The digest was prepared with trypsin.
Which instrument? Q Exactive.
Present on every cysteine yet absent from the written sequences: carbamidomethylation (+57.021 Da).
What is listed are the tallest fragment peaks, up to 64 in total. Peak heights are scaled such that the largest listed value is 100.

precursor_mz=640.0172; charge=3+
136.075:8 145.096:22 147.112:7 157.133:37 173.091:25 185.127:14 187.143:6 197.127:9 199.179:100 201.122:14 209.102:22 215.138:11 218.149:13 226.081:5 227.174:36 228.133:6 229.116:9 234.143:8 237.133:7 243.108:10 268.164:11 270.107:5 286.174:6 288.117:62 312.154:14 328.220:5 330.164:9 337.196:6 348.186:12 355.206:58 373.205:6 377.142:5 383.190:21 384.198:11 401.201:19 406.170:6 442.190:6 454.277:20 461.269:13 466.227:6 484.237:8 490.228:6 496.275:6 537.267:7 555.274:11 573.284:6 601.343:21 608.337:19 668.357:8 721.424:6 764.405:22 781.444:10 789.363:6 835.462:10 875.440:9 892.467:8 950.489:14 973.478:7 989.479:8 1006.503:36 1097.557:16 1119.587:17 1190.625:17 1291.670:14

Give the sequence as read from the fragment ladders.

The precursor ion at m/z 640.0172 carries charge 3+, so its neutral mass is 1917.030 Da.

We read the y series from the C-terminus, starting from water plus a proton (19.018):
y1 147.112: +128.094 = K
y2 218.149: +71.037 = A
y3 355.206: +137.057 = H
y4 454.277: +99.071 = V
y5 601.343: +147.066 = F
y6 764.405: +163.062 = Y
y7 892.467: +128.062 = Q
y8 1006.503: +114.036 = N
y9 1119.587: +113.084 = L/I
y10 1190.625: +71.038 = A
y11 1291.670: +101.045 = T
The last y ion falls 626.37 short of MH+, which corresponds to a gap, not read here

With a proton (1.007) as the starting point, the b ladder from the N-terminus reads:
b2 227.174: +226.167 = perhaps L/I + L/I
b3 328.220: +101.046 = T

b 328.220 plus y 1291.670 differs from the neutral mass plus two protons by 299.15 = a gap, perhaps L/I + W

Result: [226.167]T[299.15]TALNQYFVHAK, incomplete where a mass is shown. L = Leu or Ile.

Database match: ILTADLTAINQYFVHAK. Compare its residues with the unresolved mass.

226.167: IL, 226.168 by calculation
299.15: ADL, 299.148 by calculation
Total: 1917.036 Da calculated, 1917.030 Da from the precursor.

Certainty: near certain
Identified fragments: a2 at 199.179, internal TAD at 288.117, y3 at 355.206, internal AI-CO at 157.133, b2 at 227.174, y8 at 1006.503, internal TA at 173.091, y6 at 764.405, internal TA-CO at 145.096, internal HA at 209.102, y5 at 601.343, y4 at 454.277, internal LTAD at 401.201, y10 at 1190.625, y9 at 1119.587, y2-NH3 at 201.122, internal AI at 185.127, y11 at 1291.670, internal DLT-H2O at 312.154, y2 at 218.149, internal FVH at 384.198, internal LT at 215.138, internal LTA-H2O at 268.164, b8-H2O at 781.444, internal NQ at 243.108, internal LT-H2O at 197.127, y7-NH3 at 875.440, internal DL at 229.116, internal DLT at 330.164, y8-NH3 at 989.479, y7 at 892.467, immonium Y at 136.075, y1 at 147.112, internal VH at 237.133, y3-H2O at 337.196, internal NQY at 406.170, internal LT-CO at 187.143, internal IN at 228.133, internal LTA at 286.174, b5-H2O at 496.275, internal TAD-H2O at 270.107, b3 at 328.220